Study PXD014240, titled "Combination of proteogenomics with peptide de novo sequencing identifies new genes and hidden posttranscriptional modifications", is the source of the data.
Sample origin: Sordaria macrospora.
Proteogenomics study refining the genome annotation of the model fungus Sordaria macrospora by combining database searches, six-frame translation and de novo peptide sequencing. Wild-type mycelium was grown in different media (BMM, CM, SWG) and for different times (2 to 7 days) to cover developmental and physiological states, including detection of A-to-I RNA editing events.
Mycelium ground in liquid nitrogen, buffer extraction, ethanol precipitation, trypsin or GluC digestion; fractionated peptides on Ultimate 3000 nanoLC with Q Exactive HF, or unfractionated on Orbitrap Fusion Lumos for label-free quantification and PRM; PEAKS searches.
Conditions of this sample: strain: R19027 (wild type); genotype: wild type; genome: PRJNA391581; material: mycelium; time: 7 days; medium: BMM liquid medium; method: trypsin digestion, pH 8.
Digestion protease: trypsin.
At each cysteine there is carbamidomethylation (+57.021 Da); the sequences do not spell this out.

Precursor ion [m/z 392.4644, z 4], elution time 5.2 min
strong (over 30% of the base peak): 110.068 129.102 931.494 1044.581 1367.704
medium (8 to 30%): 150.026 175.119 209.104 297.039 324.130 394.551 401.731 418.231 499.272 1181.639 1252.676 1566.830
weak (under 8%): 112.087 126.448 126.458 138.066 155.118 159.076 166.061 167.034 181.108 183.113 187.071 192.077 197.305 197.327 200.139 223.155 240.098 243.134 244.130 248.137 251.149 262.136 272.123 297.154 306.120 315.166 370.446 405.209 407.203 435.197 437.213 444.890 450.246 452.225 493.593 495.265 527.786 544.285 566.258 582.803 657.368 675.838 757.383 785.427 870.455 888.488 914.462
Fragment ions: 112.09 imm(R-NH3); 159.08 int(DA-CO); 175.12 y1; 181.11 int(AH-CO); 183.11 b2-NH3; 187.07 int(DA); 200.14 b2; 209.10 int(AH); 223.16 int(HI-CO); 243.13 int(IE); 244.13 int(KD); 251.15 int(HI); 262.14 b5++; 297.15 b3-H2O; 315.17 b3; 324.13 int(DAH); 394.55 y9+++; 401.73 y6++; 405.21 y3; 418.23 y10+++; 437.21 int(DAHI); 452.23 int(KDAH); 499.27 y12+++; 544.29 y4-NH3; 657.37 y5-NH3; 675.84 y11-NH3++; 785.43 y6-NH3; 914.46 y7-NH3; 931.49 y7; 1044.58 y8; 1181.64 y9; 1252.68 y10; 1367.70 y11; 1566.83 prec
Candidate: AKDAHIEQLRTER (prob. 99%)
PTMs: none
Formula: C65H111N23O22
Backbone bonds with an ion: 9 of 12
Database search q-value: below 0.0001
From protein: AMP-dependent synthetase/ligase domain-containing protein (SMACR_01764, A0A8S9A0U6)
Taxon: Sordaria macrospora
Neutral mass: 1565.828 Da
Order taken from the database: Q8-R10, T11-E12